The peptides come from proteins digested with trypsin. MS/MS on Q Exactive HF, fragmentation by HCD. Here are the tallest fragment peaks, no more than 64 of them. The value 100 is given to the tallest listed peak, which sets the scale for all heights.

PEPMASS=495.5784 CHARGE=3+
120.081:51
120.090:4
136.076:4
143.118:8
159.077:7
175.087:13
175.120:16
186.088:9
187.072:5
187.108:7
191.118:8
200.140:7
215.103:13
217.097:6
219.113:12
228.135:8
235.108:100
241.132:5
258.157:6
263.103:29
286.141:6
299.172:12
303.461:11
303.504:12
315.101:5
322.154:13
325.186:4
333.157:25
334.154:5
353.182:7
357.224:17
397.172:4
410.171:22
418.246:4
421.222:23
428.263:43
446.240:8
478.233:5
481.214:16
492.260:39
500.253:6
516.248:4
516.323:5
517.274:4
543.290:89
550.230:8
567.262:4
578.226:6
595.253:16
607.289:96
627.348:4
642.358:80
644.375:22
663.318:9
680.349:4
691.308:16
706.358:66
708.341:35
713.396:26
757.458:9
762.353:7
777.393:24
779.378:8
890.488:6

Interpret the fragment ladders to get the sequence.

The precursor appears at m/z 495.5784 with charge 3+; its neutral mass is 1483.713 Da.

y series, C-terminal end first, starting from the mass of water plus a proton (19.018):
y1 175.120: +156.102 = R
y2 322.154: +147.034 = M(+15.99)
y3 421.222: +99.068 = V
y4 492.260: +71.038 = A
y5 607.289: +115.029 = D
y6 706.358: +99.069 = V
y7 777.393: +71.035 = A
y8 890.488: +113.095 = L/I
Delta mass, final y ion to intact peptide (MH+): 594.23 = an unresolved gap

b ions, from the N-terminus, starting at a proton (1.007):
b2 263.103: +262.096 = a gap that may be D + F, or M + M (this step gives no order)
b3 410.171: +147.068 = F
b4 481.214: +71.043 = A
b5 595.253: +114.039 = N
b6 708.341: +113.088 = L/I
b7 779.378: +71.037 = A

Result: [262.096 Da]FANLAVDAVM[Oxidation]R, incomplete where a mass is shown. I and L are not distinguished.

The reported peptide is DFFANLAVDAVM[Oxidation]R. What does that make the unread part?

- DF: calculated 262.095, observed 262.096
Its calculated mass is 1483.713 Da, and the precursor gives 1483.713.

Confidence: 99%
Assignments: immonium F (120.081), internal DA-28 (159.077), y1 (175.120), internal AN (186.088), internal DA (187.072), internal VD-28 (187.108), internal FA-28 (191.118), internal NL-28 (200.140), internal VD (215.103), internal FA (219.113), internal NL (228.135), a2 (235.108), y2-64 (258.157), b2 (263.103), internal AVD (286.141), internal ANL (299.172), y2 (322.154), internal FAN (333.157), y3-64 (357.224), b3 (410.171), y3 (421.222), y4-64 (428.263), internal FANL (446.240), b4 (481.214), y4 (492.260), y5-64 (543.290), a5 (567.262), b5-17 (578.226), b5 (595.253), y5 (607.289), y6-64 (642.358), b6-17 (691.308), y6 (706.358), b6 (708.341), y7-64 (713.396), b7-17 (762.353), y7 (777.393), b7 (779.378), y8 (890.488)